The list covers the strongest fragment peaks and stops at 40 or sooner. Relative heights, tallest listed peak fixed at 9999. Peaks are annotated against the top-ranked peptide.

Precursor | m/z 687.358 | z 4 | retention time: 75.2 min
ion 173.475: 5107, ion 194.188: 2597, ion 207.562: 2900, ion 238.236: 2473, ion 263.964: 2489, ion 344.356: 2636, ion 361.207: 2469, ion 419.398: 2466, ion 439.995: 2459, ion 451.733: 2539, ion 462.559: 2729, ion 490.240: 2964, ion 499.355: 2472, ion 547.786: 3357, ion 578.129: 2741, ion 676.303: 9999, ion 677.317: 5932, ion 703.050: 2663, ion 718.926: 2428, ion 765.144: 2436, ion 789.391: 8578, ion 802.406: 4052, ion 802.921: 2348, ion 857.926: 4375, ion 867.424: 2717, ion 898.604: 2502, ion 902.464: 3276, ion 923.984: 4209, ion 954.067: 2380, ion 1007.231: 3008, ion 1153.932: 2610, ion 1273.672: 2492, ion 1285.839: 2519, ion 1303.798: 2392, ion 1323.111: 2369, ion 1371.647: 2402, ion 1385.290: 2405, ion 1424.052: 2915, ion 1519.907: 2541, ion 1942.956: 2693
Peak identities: 547.79 y10++, 802.41 y14++, 490.24 b5+, 676.30 b7+, 789.39 b8+, 902.46 b9+, 451.73 b9++, 867.42 b24+++, 857.93 y15-NH3++
Shortlist:
#1 [Formyl]-HGPAVADLLLQAYQFHAASPLHYAK - 0.25

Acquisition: The sample was sourced from Mus musculus. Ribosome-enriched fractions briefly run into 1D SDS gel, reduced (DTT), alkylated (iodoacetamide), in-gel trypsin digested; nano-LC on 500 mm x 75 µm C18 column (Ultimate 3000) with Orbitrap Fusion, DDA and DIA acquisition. Sample details: strain: CD-1 IGS. For digestion, trypsin was used. The data come from Orbitrap Fusion.